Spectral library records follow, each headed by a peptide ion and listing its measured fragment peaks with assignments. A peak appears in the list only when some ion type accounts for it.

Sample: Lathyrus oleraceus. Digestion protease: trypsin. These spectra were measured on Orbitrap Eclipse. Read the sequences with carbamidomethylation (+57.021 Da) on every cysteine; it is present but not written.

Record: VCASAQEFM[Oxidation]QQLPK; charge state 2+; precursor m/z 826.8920
120.080	10	Imm-F
129.102	18	y1-H2O
147.113	14	y1
226.155	11	y2-H2O
232.112	15	a2
244.166	100	y2
260.107	57	b2
301.096	14	int. CAS-H2O
319.107	14	int. CAS
331.144	31	b3
357.251	19	y3
400.165	14	b4-H2O
485.310	11	y4
613.368	12	y5
760.403	24	y6
843.472	17	y7-CH4SO
907.473	39	y7
972.513	24	y8-CH4SO
1036.513	44	y8
1100.571	19	y9-CH4SO
1147.546	18	y9-NH3
1164.569	38	y9
1171.611	24	y10-CH4SO
1235.613	30	y10
1258.645	24	y11-CH4SO
1322.646	38	y11
1329.683	24	y12-CH4SO
1393.678	40	y12
Estimated confidence: confident, 99%

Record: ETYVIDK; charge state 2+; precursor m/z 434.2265
74.060	6	Imm-T
84.044	17	Imm-E-H2O
84.081	17	Imm-K-NH3
86.096	11	Imm-L/I
102.055	10	a1
129.102	27	y1-H2O
130.086	23	y1-NH3
136.076	100	Imm-Y
147.113	49	y1
201.124	3	int. ID-CO
203.103	57	a2
213.087	9	b2-H2O
229.119	4	int. ID
231.098	17	b2
235.145	26	int. YV-CO
237.124	7	int. TY-CO
244.130	7	y2-H2O
245.114	5	y2-NH3
262.140	75	y2
263.139	11	int. YV
265.119	3	int. TY
328.187	3	int. VID
357.213	3	y3-H2O
364.187	2	int. TYV
375.224	64	y3
376.150	6	b3-H2O
474.292	35	y4
738.400	3	y6
Estimated confidence: confident, 99%

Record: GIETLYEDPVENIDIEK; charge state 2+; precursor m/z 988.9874
129.102	8	y1-H2O
130.086	8	y1-NH3
136.075	22	Imm-Y
143.118	52	a2
147.113	11	y1
171.113	17	b2
197.128	7	int. PV
213.087	19	int. DP
231.097	9	int. ET
244.094	8	int. EN
258.145	8	y2-H2O
276.156	14	y2
300.156	12	b3
326.171	18	int. PVE
344.182	9	int. IET
383.193	48	b4-H2O
389.239	7	y3
401.203	32	b4
408.141	10	int. YED
440.215	9	int. PVEN
441.199	9	int. EDPV
486.294	14	a5
496.280	30	b5-H2O
504.267	27	y4
514.287	11	b5
617.353	8	y5
668.329	23	int. PVENID
731.394	24	y6
860.442	22	y7
1056.559	92	y9
1057.561	100	y9 isotope
1171.587	36	y10
1283.609	14	y11-NH3
1300.627	38	y11
1301.631	58	y11 isotope
1463.693	36	y12
Estimated confidence: confident, 99%